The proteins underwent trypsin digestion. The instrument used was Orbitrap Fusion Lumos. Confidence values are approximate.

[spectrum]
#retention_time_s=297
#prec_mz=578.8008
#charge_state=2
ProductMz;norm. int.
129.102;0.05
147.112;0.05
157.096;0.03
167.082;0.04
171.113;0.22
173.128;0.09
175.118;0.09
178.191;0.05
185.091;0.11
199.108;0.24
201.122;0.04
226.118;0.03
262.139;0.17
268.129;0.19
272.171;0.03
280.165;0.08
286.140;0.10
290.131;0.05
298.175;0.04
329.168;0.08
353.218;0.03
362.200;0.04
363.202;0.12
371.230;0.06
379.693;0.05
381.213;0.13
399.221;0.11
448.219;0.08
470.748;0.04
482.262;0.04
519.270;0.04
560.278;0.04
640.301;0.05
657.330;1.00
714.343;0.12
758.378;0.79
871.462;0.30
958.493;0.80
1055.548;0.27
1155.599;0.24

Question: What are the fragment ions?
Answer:
175.118  y1
560.278  y4
657.330  y5
329.168  y5²⁺
758.378  y6
379.693  y6²⁺
871.462  y7
958.493  y8
1055.548  y9
199.108  b2
286.140  b3
399.221  b4
640.301  y5-NH3
470.748  y8-H2O²⁺
519.270  y9-H2O²⁺
268.129  b3-H2O
381.213  b4-H2O
482.262  b5-H2O
171.113  a2
371.230  a4
157.096  internal PS-CO
167.082  internal PS-H2O
173.128  internal SI-CO
185.091  internal PS
201.122  internal SI
226.118  internal PQ
280.165  internal PSI-H2O
298.175  internal PSI

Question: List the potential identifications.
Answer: TPSITPQQER 0.99

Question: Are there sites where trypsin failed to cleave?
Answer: Count: 0.